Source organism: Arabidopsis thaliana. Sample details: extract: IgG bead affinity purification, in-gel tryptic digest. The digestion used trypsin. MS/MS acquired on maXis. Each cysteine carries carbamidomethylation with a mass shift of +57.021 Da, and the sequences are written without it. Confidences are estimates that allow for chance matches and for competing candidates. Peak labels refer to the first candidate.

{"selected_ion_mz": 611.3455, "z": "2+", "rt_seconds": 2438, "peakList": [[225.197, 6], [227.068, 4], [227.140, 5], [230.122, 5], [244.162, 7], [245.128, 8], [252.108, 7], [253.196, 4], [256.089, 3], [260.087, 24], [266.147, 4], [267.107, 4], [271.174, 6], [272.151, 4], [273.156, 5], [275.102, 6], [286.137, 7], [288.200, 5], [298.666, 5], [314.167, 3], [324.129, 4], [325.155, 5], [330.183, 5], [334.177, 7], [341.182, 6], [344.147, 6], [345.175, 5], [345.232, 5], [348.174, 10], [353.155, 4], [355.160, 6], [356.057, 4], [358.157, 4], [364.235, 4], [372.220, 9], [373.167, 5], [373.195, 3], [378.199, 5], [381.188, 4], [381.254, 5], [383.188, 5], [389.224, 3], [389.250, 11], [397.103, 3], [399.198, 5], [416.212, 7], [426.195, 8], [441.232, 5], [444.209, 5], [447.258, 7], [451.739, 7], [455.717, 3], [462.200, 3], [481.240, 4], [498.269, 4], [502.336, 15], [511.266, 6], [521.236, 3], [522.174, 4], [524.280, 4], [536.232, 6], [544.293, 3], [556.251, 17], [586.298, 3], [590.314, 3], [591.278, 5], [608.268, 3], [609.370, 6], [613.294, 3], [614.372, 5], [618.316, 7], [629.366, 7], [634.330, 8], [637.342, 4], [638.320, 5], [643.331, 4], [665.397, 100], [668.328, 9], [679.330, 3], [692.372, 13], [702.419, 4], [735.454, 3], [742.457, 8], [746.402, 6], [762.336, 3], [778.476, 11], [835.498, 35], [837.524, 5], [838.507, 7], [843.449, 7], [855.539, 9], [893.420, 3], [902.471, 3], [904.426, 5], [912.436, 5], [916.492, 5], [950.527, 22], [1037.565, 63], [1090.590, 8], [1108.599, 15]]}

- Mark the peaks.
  [(288.200, "y2 +LR"), (389.250, "y3 +T"), (502.336, "y4 +I"), (665.397, "y5 +Y"), (778.476, "y6 +I"), (835.498, "y7 +G"), (950.527, "y8 +D"), (1037.565, "y9 +S"), (1108.599, "y10 +A"), (444.209, "b5"), (271.174, "y2-NH3"), (372.220, "y3-NH3"), (1090.590, "y10-H2O"), (426.195, "b5-H2O"), (916.492, "b9-H2O"), (244.162, "a3"), (416.212, "a5"), (260.087, "internal SDG"), (286.137, "internal DGI"), (334.177, "internal GIY"), (447.258, "internal GIYI")]

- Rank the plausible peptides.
    LASDGIYITLR - 99%

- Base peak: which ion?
  The peak at m/z 665.397 is the ion y5, which here means the last 5 residues (YITLR), charge 1+.

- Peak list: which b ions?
  b5.